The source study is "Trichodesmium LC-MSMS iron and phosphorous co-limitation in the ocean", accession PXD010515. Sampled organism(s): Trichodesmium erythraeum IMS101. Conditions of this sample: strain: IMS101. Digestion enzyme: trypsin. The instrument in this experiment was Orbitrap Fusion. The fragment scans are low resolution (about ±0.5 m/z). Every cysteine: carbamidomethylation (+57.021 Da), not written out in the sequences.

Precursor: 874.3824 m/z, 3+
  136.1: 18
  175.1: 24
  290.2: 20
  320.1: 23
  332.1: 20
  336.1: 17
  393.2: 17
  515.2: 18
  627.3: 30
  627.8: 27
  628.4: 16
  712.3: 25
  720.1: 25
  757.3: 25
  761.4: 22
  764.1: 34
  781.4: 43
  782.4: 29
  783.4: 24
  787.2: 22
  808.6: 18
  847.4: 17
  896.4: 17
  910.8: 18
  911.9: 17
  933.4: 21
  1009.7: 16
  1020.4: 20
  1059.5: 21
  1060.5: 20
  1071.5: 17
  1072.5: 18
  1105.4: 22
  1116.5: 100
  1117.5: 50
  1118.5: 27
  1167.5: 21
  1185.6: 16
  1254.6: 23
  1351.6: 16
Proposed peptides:
1) QM(+15.99)HSWDYSGPYHGYDGFAIFAR	90%
Modified residues: oxidation on M2 | Theoretical neutral mass: 2620.1230 Da | Error: +0.9 ppm
What each peak is:
| m/z | ion |
|---|---|
| 136.1 | imm. Y |
| 175.1 | y1 |
| 393.2 | y3 |
| 627.3 | y11(2+) |
| 757.3 | y13(2+) |
| 781.4 | y7 |
| 896.4 | y8 |
| 910.8 | y16(2+) |
| 1059.5 | y9 |
| 1105.4 | y19(2+) |
| 1116.5 | y10 |
| 1117.5 | y10+i |